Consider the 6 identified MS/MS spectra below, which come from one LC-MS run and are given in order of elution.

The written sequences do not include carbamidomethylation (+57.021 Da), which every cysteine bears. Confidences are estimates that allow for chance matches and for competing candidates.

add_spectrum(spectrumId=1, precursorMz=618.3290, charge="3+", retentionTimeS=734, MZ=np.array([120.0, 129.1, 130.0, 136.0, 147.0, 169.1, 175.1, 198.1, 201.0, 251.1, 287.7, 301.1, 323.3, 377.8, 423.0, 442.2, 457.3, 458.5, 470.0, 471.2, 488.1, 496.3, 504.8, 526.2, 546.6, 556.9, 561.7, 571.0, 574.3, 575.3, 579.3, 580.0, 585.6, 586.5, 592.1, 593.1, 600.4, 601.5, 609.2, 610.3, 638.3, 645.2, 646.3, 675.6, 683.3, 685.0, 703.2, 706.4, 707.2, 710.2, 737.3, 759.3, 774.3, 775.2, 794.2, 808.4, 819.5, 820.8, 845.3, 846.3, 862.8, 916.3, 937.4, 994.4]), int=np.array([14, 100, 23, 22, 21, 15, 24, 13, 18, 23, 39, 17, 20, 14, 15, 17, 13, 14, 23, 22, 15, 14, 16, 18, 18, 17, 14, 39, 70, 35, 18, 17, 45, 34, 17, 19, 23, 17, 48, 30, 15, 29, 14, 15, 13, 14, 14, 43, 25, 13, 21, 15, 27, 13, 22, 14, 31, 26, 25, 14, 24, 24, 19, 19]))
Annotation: y1 175.1, y5 574.3, y5²⁺ 287.7, y6 645.2, y7 774.3, y8 845.3, y9 916.3, y14²⁺ 706.4, y16²⁺ 819.5, y17²⁺ 862.8, b4 442.2, b6 638.3, b7 737.3, b8 808.4, b9 937.4, b10²⁺ 504.8, y5 isotope 575.3, y6 isotope 646.3, y7 isotope 775.2, y8 isotope 846.3
Hits: {"KSPEPVVAEAAEAPSSKR": "almost certain, 99%"}
Error: -2.1 ppm; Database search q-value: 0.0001; From protein: Cleavage and polyadenylation specificity factor subunit 6 (Cpsf6, Q9VSH4); Taxon: Drosophila melanogaster; Precursor neutral mass: 1851.965 Da

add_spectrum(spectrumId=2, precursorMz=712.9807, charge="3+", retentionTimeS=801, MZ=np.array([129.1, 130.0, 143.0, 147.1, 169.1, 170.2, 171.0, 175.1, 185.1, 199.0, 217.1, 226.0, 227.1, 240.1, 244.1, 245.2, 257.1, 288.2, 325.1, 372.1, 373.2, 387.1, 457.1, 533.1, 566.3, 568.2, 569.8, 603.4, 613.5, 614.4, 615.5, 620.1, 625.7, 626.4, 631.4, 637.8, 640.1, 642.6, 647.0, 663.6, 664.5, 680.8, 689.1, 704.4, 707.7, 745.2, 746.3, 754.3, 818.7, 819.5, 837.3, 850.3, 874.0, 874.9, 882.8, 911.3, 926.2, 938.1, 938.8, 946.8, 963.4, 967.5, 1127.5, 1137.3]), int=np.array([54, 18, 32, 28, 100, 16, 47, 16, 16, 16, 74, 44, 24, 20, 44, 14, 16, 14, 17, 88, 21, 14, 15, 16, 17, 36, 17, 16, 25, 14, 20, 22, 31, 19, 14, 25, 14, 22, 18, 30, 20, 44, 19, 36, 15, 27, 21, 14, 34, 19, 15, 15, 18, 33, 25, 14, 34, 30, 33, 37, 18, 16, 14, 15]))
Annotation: y1 147.1, y3 372.1, y10 1137.3, y13²⁺ 745.2, y15²⁺ 882.8, y16²⁺ 946.8, y1-H2O 129.1, y2-H2O 257.1, b5-NH3 631.4, a2 217.1, y11²⁺ or b11²⁺ 637.8, y14²⁺ or b14²⁺ 818.7
Hits: {"LMQQFSQHGGCCTTEPQK": "highly likely, 90%"}
Error: +0.7 ppm; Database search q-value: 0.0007; From protein: DNA ligase (DNAlig3, Q9VG84); Taxon: Drosophila melanogaster; Precursor neutral mass: 2135.920 Da

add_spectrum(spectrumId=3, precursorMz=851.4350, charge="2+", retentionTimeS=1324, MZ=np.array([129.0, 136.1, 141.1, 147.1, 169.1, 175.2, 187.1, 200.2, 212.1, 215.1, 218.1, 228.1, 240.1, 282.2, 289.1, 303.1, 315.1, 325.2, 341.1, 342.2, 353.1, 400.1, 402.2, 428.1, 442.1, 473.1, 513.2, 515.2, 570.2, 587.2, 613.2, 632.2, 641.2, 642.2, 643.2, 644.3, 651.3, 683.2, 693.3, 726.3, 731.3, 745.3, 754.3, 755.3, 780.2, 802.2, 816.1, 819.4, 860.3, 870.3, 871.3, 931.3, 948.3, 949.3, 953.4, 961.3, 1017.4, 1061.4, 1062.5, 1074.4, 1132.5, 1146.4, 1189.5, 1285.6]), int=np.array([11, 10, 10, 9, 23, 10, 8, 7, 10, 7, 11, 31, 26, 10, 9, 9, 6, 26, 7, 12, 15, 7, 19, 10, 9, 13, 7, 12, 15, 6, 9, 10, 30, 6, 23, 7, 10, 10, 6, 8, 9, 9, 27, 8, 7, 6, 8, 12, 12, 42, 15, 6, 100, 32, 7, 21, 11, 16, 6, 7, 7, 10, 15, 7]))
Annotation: y1 147.1, y2 218.1, y6 651.3, y7 780.2, y9 948.3, y10 1061.4, y11 1132.5, y12 1189.5, y16²⁺ 816.1, b2 169.1, b3 240.1, b4 353.1, b5 513.2, b6 570.2, b7 641.2, b8 754.3, y1-H2O 129.0, y2-H2O 200.2, y9-NH3 931.3, a2 141.1, a3 212.1, a4 325.2, a7 613.2, a8 726.3, imm(Y) 136.1, b7 isotope 642.2, b8 isotope 755.3, y9 isotope 949.3, y10 isotope 1062.5
Hits: {"APALCGAIPAEGNYVAK": "almost certain, 99%"}
Error: -0.1 ppm; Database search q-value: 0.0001; From protein: SAGA-associated factor 29kDa (Sgf29, Q9W2I4); Taxon: Drosophila melanogaster; Precursor neutral mass: 1700.855 Da

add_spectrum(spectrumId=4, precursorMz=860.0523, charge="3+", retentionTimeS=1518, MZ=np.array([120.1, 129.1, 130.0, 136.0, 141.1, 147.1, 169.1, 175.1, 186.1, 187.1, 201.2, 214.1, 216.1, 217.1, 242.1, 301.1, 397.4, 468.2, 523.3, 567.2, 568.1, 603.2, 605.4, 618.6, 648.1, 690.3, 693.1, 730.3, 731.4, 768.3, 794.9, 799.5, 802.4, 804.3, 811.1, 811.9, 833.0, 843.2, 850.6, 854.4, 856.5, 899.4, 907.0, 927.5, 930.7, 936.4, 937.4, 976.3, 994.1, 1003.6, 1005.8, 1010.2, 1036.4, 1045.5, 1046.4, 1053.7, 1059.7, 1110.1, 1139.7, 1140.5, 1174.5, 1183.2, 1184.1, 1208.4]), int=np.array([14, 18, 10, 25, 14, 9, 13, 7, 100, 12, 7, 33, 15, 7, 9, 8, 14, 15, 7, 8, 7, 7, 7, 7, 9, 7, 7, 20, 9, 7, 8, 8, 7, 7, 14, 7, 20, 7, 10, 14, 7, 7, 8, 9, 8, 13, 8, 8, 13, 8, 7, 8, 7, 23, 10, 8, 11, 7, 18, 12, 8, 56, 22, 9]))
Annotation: y1 147.1, y3 397.4, y4 468.2, y5 567.2, y6 730.3, y9 1045.5, y9²⁺ 523.3, y14²⁺ 856.5, y15²⁺ 936.4, y16²⁺ 994.1, y17²⁺ 1059.7, y18²⁺ 1139.7, y19²⁺ 1183.2, b2 214.1, b3 301.1, y1-H2O 129.1, y2-H2O 242.1, y15-H2O²⁺ 927.5, b6-NH3 690.3, b10-H2O²⁺ 603.2, a2 186.1, y10 or b20-NH3²⁺ 1208.4, prec-H2O³⁺ 854.4, imm(F) 120.1, imm(Y) 136.0, y6 isotope 731.4, y9 isotope 1046.4
Hits: {"NVSCMDCLKDFYGEEYVAHIK": "almost certain, 99%"}
Error: +0.5 ppm; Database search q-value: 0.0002; Precursor neutral mass: 2577.135 Da

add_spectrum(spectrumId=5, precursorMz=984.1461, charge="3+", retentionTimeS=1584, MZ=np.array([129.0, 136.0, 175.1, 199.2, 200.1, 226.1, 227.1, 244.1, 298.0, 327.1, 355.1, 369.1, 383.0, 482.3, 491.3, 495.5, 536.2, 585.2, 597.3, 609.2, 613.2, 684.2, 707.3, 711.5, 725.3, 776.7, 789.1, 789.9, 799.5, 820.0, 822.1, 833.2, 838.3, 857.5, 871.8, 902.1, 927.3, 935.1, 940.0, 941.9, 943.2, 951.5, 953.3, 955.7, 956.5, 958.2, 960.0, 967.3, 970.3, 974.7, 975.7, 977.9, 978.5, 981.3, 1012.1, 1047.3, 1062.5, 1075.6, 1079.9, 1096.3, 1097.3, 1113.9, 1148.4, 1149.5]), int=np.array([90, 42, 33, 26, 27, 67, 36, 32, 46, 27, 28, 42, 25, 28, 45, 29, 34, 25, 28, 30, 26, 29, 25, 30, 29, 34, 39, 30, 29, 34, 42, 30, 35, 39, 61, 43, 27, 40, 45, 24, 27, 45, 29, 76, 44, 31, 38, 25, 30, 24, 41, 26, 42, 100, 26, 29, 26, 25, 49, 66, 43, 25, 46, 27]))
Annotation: y1 175.1, y7 981.3, y7²⁺ 491.3, y8 1096.3, y13²⁺ 789.1, y15²⁺ 902.1, y16²⁺ 951.5, y19²⁺ 1113.9, b2 200.1, b7 725.3, b8 838.3, b11 1148.4, b17²⁺ 871.8, b7-H2O 707.3, imm(Y) 136.0, y8 isotope 1097.3, b11 isotope 1149.5
Hits: {"AKLEAPDLPNVPQPEAAIDPEECQYR": "highly likely, 90%"}
Error: -0.5 ppm; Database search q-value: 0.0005; From protein: Protein MBD-R2 (MBD-R2, Q9VGA4); Taxon: Drosophila melanogaster; Precursor neutral mass: 2949.416 Da

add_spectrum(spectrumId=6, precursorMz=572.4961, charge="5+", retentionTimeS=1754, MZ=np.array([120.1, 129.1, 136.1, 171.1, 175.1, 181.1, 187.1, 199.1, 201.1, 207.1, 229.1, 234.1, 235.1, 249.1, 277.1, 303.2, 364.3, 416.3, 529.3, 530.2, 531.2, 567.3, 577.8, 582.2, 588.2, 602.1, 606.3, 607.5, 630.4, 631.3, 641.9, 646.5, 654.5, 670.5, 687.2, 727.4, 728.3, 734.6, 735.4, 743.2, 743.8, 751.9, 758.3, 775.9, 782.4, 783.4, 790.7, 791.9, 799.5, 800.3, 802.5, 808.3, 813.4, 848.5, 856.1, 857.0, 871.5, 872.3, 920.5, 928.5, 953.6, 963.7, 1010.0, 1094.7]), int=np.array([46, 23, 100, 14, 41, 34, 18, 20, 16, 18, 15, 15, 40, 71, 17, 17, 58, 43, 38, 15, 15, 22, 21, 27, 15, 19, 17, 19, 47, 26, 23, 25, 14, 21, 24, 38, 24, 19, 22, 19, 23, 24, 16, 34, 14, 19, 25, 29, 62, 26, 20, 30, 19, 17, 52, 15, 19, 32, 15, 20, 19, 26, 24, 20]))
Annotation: y1 175.1, y2 303.2, y3 416.3, y4 529.3, y5 630.4, y6 727.4, y6²⁺ 364.3, y11²⁺ 670.5, y12²⁺ 735.4, y13²⁺ 799.5, y14²⁺ 856.1, y16²⁺ 963.7, y18²⁺ 1094.7, y19³⁺ 775.9, b2 277.1, b16²⁺ 1010.0, a2 249.1, a6 758.3, imm(F) 120.1, imm(Y) 136.1, y4 isotope 530.2, y6 isotope 728.3
Hits: {"LYCPHDFSQLEEIRDDLPTLLKR": "almost certain, 99%"}
Error: +0.3 ppm; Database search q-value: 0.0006; From protein: Exosome complex component 10 homolog (Rrp6, Q9VFF3); Taxon: Drosophila melanogaster; Precursor neutral mass: 2857.444 Da

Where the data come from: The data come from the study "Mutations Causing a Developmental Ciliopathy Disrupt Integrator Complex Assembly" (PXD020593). The study's record names Drosophila melanogaster and Homo sapiens. Digested with trypsin. The mass spectrometer used for acquisition was Orbitrap Fusion. Low-resolution MS/MS; allow 0.5 m/z on fragment masses.